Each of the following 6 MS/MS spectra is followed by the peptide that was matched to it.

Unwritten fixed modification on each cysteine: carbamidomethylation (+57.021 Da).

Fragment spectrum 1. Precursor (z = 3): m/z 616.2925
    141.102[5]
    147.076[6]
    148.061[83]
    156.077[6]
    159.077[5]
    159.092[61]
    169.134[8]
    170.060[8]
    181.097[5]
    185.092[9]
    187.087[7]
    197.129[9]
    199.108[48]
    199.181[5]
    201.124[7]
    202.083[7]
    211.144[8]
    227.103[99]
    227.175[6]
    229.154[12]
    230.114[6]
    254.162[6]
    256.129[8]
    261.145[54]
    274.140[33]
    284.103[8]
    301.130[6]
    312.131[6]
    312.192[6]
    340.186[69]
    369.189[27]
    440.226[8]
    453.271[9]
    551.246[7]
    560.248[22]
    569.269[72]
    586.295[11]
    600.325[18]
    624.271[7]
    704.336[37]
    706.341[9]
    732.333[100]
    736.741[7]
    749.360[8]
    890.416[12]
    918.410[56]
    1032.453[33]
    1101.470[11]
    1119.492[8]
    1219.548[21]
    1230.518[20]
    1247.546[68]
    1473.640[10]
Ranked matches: {"RPDAEYWNSQPEILE": "99%"}
Assigned peaks:
    141.102[5] <unassigned>
    147.076[6] <unassigned>
    148.061[83] <y1>
    156.077[6] <unassigned>
    159.077[5] <unassigned>
    159.092[61] <immonium W>
    169.134[8] <unassigned>
    170.060[8] <unassigned>
    181.097[5] <unassigned>
    185.092[9] <unassigned>
    187.087[7] <unassigned>
    197.129[9] <unassigned>
    199.108[48] <internal PE-CO>
    199.181[5] <internal IL-CO>
    201.124[7] <unassigned>
    202.083[7] <internal NS>
    211.144[8] <unassigned>
    227.103[99] <internal PE>
    227.175[6] <internal IL>
    229.154[12] <unassigned>
    230.114[6] <unassigned>
    254.162[6] <b2>
    256.129[8] <unassigned>
    261.145[54] <y2>
    274.140[33] <unassigned>
    284.103[8] <unassigned>
    301.130[6] <internal WN>
    312.131[6] <unassigned>
    312.192[6] <unassigned>
    340.186[69] <internal PEI>
    369.189[27] <b3>
    440.226[8] <b4>
    453.271[9] <internal PEIL>
    551.246[7] <b9-H2O^2>
    560.248[22] <b9^2>
    569.269[72] <b5>
    586.295[11] <unassigned>
    600.325[18] <y5>
    624.271[7] <b10^2>
    704.336[37] <a6>
    706.341[9] <unassigned>
    732.333[100] <b6>
    736.741[7] <unassigned>
    749.360[8] <unassigned>
    890.416[12] <a7>
    918.410[56] <b7>
    1032.453[33] <b8>
    1101.470[11] <b9-H2O>
    1119.492[8] <b9>
    1219.548[21] <a10>
    1230.518[20] <b10-NH3>
    1247.546[68] <b10>
    1473.640[10] <b12>

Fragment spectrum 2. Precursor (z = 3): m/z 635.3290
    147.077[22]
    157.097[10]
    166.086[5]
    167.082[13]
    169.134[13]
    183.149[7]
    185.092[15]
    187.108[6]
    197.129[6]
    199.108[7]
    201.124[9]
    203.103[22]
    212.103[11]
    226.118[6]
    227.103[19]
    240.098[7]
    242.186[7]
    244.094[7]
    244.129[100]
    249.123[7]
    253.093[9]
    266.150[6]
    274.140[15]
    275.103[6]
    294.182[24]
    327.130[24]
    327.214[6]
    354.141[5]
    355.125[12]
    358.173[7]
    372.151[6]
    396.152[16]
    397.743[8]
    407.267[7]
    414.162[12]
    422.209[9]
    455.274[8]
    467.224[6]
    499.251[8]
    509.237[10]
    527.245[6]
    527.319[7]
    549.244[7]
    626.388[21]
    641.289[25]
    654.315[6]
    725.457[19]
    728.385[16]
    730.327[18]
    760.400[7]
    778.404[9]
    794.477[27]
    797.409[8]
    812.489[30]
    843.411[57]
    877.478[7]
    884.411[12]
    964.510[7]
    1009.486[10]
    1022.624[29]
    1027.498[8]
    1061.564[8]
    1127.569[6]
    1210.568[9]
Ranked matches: {"IGRTWNDPSVQQDIKF": "99%"}
Assigned peaks:
    147.077[22] <unassigned>
    157.097[10] <unassigned>
    166.086[5] <y1>
    167.082[13] <unassigned>
    169.134[13] <unassigned>
    183.149[7] <unassigned>
    185.092[15] <unassigned>
    187.108[6] <unassigned>
    197.129[6] <unassigned>
    199.108[7] <unassigned>
    201.124[9] <unassigned>
    203.103[22] <unassigned>
    212.103[11] <unassigned>
    226.118[6] <unassigned>
    227.103[19] <unassigned>
    240.098[7] <unassigned>
    242.186[7] <unassigned>
    244.094[7] <unassigned>
    244.129[100] <unassigned>
    249.123[7] <unassigned>
    253.093[9] <unassigned>
    266.150[6] <unassigned>
    274.140[15] <unassigned>
    275.103[6] <unassigned>
    294.182[24] <y2>
    327.130[24] <internal NDP>
    327.214[6] <b3>
    354.141[5] <unassigned>
    355.125[12] <unassigned>
    358.173[7] <unassigned>
    372.151[6] <internal QQD>
    396.152[16] <unassigned>
    397.743[8] <unassigned>
    407.267[7] <y3>
    414.162[12] <internal NDPS>
    422.209[9] <b7^2>
    455.274[8] <unassigned>
    467.224[6] <unassigned>
    499.251[8] <unassigned>
    509.237[10] <unassigned>
    527.245[6] <unassigned>
    527.319[7] <unassigned>
    549.244[7] <unassigned>
    626.388[21] <unassigned>
    641.289[25] <unassigned>
    654.315[6] <unassigned>
    725.457[19] <unassigned>
    728.385[16] <b6>
    730.327[18] <unassigned>
    760.400[7] <y6-H2O>
    778.404[9] <y6>
    794.477[27] <unassigned>
    797.409[8] <unassigned>
    812.489[30] <unassigned>
    843.411[57] <b7>
    877.478[7] <y7>
    884.411[12] <unassigned>
    964.510[7] <y8>
    1009.486[10] <b9-H2O>
    1022.624[29] <unassigned>
    1027.498[8] <b9>
    1061.564[8] <y9>
    1127.569[6] <unassigned>
    1210.568[9] <unassigned>

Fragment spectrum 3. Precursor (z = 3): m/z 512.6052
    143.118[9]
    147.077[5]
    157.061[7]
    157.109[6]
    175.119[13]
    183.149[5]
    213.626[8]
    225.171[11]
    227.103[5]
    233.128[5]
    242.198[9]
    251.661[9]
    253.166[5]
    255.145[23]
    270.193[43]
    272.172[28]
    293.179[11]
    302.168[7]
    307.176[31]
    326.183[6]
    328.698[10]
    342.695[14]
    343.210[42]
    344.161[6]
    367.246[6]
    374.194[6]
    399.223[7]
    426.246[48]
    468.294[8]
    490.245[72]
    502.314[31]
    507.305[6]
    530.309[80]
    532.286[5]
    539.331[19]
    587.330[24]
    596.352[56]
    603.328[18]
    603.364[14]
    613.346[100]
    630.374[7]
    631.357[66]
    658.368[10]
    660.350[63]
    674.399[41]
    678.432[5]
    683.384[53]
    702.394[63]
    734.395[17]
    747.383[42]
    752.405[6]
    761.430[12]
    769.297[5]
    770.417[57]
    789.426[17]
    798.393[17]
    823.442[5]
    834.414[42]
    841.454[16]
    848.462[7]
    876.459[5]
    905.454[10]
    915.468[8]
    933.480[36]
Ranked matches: {"RLPYTASSGLM(ox)APR": "99%"}
Assigned peaks:
    143.118[9] <unassigned>
    147.077[5] <unassigned>
    157.061[7] <unassigned>
    157.109[6] <y1-H2O>
    175.119[13] <y1>
    183.149[5] <unassigned>
    213.626[8] <unassigned>
    225.171[11] <unassigned>
    227.103[5] <unassigned>
    233.128[5] <unassigned>
    242.198[9] <a2>
    251.661[9] <unassigned>
    253.166[5] <b2-NH3>
    255.145[23] <y2-NH3>
    270.193[43] <b2>
    272.172[28] <y2>
    293.179[11] <unassigned>
    302.168[7] <y5^2>
    307.176[31] <b5-H2O^2>
    326.183[6] <y3-NH3>
    328.698[10] <unassigned>
    342.695[14] <b6-H2O^2>
    343.210[42] <y3>
    344.161[6] <unassigned>
    367.246[6] <b3>
    374.194[6] <y7^2>
    399.223[7] <unassigned>
    426.246[48] <y4-CH4SO>
    468.294[8] <unassigned>
    490.245[72] <y4>
    502.314[31] <a4>
    507.305[6] <unassigned>
    530.309[80] <b4>
    532.286[5] <unassigned>
    539.331[19] <y5-CH4SO>
    587.330[24] <unassigned>
    596.352[56] <y6-CH4SO>
    603.328[18] <y5>
    603.364[14] <a5>
    613.346[100] <b5-H2O>
    630.374[7] <unassigned>
    631.357[66] <b5>
    658.368[10] <unassigned>
    660.350[63] <y6>
    674.399[41] <a6>
    678.432[5] <unassigned>
    683.384[53] <y7-CH4SO>
    702.394[63] <b6>
    734.395[17] <unassigned>
    747.383[42] <y7>
    752.405[6] <unassigned>
    761.430[12] <a7>
    769.297[5] <unassigned>
    770.417[57] <y8-CH4SO>
    789.426[17] <b7>
    798.393[17] <unassigned>
    823.442[5] <unassigned>
    834.414[42] <y8>
    841.454[16] <y9-CH4SO>
    848.462[7] <a8>
    876.459[5] <b8>
    905.454[10] <y9>
    915.468[8] <b9-H2O>
    933.480[36] <b9>

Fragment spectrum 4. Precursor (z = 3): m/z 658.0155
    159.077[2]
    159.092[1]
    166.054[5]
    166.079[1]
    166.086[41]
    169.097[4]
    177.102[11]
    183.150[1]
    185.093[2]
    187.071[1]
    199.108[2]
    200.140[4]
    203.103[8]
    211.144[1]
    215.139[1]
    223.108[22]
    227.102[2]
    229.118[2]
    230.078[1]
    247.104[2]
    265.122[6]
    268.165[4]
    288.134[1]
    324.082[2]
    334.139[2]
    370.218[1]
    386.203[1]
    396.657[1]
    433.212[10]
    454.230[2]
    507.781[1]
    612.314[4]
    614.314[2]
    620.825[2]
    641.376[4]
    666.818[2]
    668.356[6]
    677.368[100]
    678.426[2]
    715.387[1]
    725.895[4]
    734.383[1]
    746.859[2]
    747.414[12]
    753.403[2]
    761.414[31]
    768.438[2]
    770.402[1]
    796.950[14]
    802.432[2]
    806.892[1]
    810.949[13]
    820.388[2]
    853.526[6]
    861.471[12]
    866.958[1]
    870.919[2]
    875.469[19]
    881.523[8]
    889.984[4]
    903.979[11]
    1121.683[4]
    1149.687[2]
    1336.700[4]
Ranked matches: {"LPETFRRPQIDPAVEGF": "90%"}
Assigned peaks:
    159.077[2] <internal EG-CO>
    159.092[1] <unassigned>
    166.054[5] <unassigned>
    166.079[1] <unassigned>
    166.086[41] <y1>
    169.097[4] <internal PA>
    177.102[11] <unassigned>
    183.150[1] <a2>
    185.093[2] <unassigned>
    187.071[1] <internal EG>
    199.108[2] <internal PE-CO>
    200.140[4] <unassigned>
    203.103[8] <unassigned>
    211.144[1] <b2>
    215.139[1] <unassigned>
    223.108[22] <y2>
    227.102[2] <internal PE>
    229.118[2] <internal ID>
    230.078[1] <unassigned>
    247.104[2] <unassigned>
    265.122[6] <unassigned>
    268.165[4] <internal PAV>
    288.134[1] <unassigned>
    324.082[2] <unassigned>
    334.139[2] <y3-H2O>
    370.218[1] <unassigned>
    386.203[1] <unassigned>
    396.657[1] <unassigned>
    433.212[10] <y4-H2O>
    454.230[2] <internal PQID>
    507.781[1] <unassigned>
    612.314[4] <unassigned>
    614.314[2] <unassigned>
    620.825[2] <unassigned>
    641.376[4] <unassigned>
    666.818[2] <unassigned>
    668.356[6] <b11-H2O^2>
    677.368[100] <b11^2>
    678.426[2] <unassigned>
    715.387[1] <unassigned>
    725.895[4] <b12^2>
    734.383[1] <unassigned>
    746.859[2] <unassigned>
    747.414[12] <unassigned>
    753.403[2] <unassigned>
    761.414[31] <b13^2>
    768.438[2] <unassigned>
    770.402[1] <unassigned>
    796.950[14] <unassigned>
    802.432[2] <b14-NH3^2>
    806.892[1] <unassigned>
    810.949[13] <b14^2>
    820.388[2] <unassigned>
    853.526[6] <unassigned>
    861.471[12] <unassigned>
    866.958[1] <b15-NH3^2>
    870.919[2] <unassigned>
    875.469[19] <b15^2>
    881.523[8] <unassigned>
    889.984[4] <unassigned>
    903.979[11] <b16^2>
    1121.683[4] <unassigned>
    1149.687[2] <unassigned>
    1336.700[4] <b11-NH3>

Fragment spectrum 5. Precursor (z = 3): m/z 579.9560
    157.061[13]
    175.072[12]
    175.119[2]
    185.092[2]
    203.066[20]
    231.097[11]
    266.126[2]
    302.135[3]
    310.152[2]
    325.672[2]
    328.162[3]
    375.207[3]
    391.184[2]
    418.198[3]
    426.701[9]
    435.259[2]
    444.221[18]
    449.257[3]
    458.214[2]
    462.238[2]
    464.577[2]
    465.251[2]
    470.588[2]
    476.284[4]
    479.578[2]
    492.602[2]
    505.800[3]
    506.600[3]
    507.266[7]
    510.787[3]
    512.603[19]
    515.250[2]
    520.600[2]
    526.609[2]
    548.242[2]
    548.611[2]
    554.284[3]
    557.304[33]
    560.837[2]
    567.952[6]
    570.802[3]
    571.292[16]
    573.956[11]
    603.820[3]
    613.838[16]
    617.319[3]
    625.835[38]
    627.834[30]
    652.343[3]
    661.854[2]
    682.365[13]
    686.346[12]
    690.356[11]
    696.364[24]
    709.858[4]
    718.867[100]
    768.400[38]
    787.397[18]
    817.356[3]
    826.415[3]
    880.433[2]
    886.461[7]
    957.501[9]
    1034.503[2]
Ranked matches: {"SDVGEHRAVTELGRPD": "99%"}
Assigned peaks:
    157.061[13] <unassigned>
    175.072[12] <a2>
    175.119[2] <unassigned>
    185.092[2] <unassigned>
    203.066[20] <b2>
    231.097[11] <y2>
    266.126[2] <unassigned>
    302.135[3] <b3>
    310.152[2] <unassigned>
    325.672[2] <unassigned>
    328.162[3] <unassigned>
    375.207[3] <unassigned>
    391.184[2] <b7^2>
    418.198[3] <unassigned>
    426.701[9] <b8^2>
    435.259[2] <unassigned>
    444.221[18] <y4>
    449.257[3] <unassigned>
    458.214[2] <unassigned>
    462.238[2] <unassigned>
    464.577[2] <unassigned>
    465.251[2] <unassigned>
    470.588[2] <unassigned>
    476.284[4] <unassigned>
    479.578[2] <y13^3>
    492.602[2] <unassigned>
    505.800[3] <unassigned>
    506.600[3] <unassigned>
    507.266[7] <unassigned>
    510.787[3] <unassigned>
    512.603[19] <y14^3>
    515.250[2] <unassigned>
    520.600[2] <unassigned>
    526.609[2] <unassigned>
    548.242[2] <unassigned>
    548.611[2] <unassigned>
    554.284[3] <unassigned>
    557.304[33] <y5>
    560.837[2] <unassigned>
    567.952[6] <unassigned>
    570.802[3] <unassigned>
    571.292[16] <unassigned>
    573.956[11] <parent-H2O^3>
    603.820[3] <unassigned>
    613.838[16] <unassigned>
    617.319[3] <y11-NH3^2>
    625.835[38] <y11^2>
    627.834[30] <unassigned>
    652.343[3] <unassigned>
    661.854[2] <unassigned>
    682.365[13] <unassigned>
    686.346[12] <y6>
    690.356[11] <y12^2>
    696.364[24] <unassigned>
    709.858[4] <y13-H2O^2>
    718.867[100] <y13^2>
    768.400[38] <y14^2>
    787.397[18] <y7>
    817.356[3] <unassigned>
    826.415[3] <unassigned>
    880.433[2] <unassigned>
    886.461[7] <y8>
    957.501[9] <y9>
    1034.503[2] <b10-H2O>

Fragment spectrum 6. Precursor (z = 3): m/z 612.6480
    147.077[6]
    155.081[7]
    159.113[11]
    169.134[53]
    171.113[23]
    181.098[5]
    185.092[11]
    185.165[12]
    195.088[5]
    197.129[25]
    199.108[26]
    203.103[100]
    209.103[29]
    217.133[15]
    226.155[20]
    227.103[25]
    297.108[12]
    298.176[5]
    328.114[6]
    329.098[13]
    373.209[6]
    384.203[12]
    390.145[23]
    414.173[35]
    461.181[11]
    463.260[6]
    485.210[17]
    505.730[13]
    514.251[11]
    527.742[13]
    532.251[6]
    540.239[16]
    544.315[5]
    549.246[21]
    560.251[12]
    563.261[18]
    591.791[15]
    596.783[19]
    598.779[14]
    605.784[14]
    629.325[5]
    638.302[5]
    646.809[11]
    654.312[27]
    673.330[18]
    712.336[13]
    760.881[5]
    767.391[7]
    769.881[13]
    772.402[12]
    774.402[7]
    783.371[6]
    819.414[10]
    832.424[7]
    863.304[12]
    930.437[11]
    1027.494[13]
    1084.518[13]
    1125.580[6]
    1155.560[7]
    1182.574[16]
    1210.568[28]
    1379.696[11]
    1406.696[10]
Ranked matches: {"TPVFVHAGPFANIAHGNS": "99%"}
Assigned peaks:
    147.077[6] <unassigned>
    155.081[7] <unassigned>
    159.113[11] <unassigned>
    169.134[53] <unassigned>
    171.113[23] <a2>
    181.098[5] <b2-H2O>
    185.092[11] <unassigned>
    185.165[12] <unassigned>
    195.088[5] <unassigned>
    197.129[25] <unassigned>
    199.108[26] <b2>
    203.103[100] <unassigned>
    209.103[29] <unassigned>
    217.133[15] <unassigned>
    226.155[20] <unassigned>
    227.103[25] <unassigned>
    297.108[12] <unassigned>
    298.176[5] <b3>
    328.114[6] <unassigned>
    329.098[13] <unassigned>
    373.209[6] <unassigned>
    384.203[12] <internal FVH>
    390.145[23] <unassigned>
    414.173[35] <y4>
    461.181[11] <unassigned>
    463.260[6] <unassigned>
    485.210[17] <y5>
    505.730[13] <unassigned>
    514.251[11] <y10^2>
    527.742[13] <unassigned>
    532.251[6] <unassigned>
    540.239[16] <unassigned>
    544.315[5] <b5>
    549.246[21] <unassigned>
    560.251[12] <unassigned>
    563.261[18] <unassigned>
    591.791[15] <unassigned>
    596.783[19] <unassigned>
    598.779[14] <unassigned>
    605.784[14] <unassigned>
    629.325[5] <unassigned>
    638.302[5] <y13-NH3^2>
    646.809[11] <y13^2>
    654.312[27] <unassigned>
    673.330[18] <unassigned>
    712.336[13] <y7>
    760.881[5] <y15-H2O^2>
    767.391[7] <unassigned>
    769.881[13] <y15^2>
    772.402[12] <unassigned>
    774.402[7] <unassigned>
    783.371[6] <y8>
    819.414[10] <y16^2>
    832.424[7] <unassigned>
    863.304[12] <unassigned>
    930.437[11] <y9>
    1027.494[13] <y10>
    1084.518[13] <y11>
    1125.580[6] <unassigned>
    1155.560[7] <y12>
    1182.574[16] <unassigned>
    1210.568[28] <unassigned>
    1379.696[11] <unassigned>
    1406.696[10] <unassigned>

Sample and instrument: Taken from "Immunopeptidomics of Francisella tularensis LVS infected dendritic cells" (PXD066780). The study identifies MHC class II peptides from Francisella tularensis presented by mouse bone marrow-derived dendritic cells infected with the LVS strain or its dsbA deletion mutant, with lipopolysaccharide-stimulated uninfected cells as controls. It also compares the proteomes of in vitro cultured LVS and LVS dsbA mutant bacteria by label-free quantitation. Undigested sample; no protease applied. Which instrument? Q Exactive.